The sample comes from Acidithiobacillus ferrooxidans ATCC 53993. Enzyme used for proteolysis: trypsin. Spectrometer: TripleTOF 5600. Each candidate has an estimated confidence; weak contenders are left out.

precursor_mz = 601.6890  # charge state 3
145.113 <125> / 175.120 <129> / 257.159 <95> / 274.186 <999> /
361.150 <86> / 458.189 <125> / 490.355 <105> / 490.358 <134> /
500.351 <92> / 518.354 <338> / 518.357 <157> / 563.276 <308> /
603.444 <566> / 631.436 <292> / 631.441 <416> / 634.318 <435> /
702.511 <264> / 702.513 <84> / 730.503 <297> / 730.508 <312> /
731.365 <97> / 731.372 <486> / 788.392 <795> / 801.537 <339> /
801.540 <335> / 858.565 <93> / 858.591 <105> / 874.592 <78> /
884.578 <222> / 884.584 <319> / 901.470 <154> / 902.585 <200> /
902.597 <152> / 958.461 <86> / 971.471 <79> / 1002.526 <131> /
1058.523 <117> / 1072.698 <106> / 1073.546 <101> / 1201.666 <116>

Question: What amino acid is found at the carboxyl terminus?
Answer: R, that is, arginine.

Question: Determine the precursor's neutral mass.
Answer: The m/z less the proton mass (1.00728), all multiplied by 3, is 1802.045 Da.

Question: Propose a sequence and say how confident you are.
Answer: (+144.10)-TK(+144.10)IVATLGPASSDVR
Confidence: 99%

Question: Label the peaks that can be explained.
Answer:
- y1, 175.120
- y2-NH3, 257.159
- y2, 274.186
- internal-PASSD, 458.189
- a2, 490.358
- b2-H2O, 500.351
- b2, 518.354
- y5, 563.276
- a3, 603.444
- b3, 631.436
- y6, 634.318
- a4, 702.511
- b4, 730.508
- y7, 731.365
- y8, 788.392
- b5, 801.540
- a6, 874.592
- b6-H2O, 884.578
- y9, 901.470
- b6, 902.585
- y10, 1002.526
- b8, 1072.698
- y11, 1073.546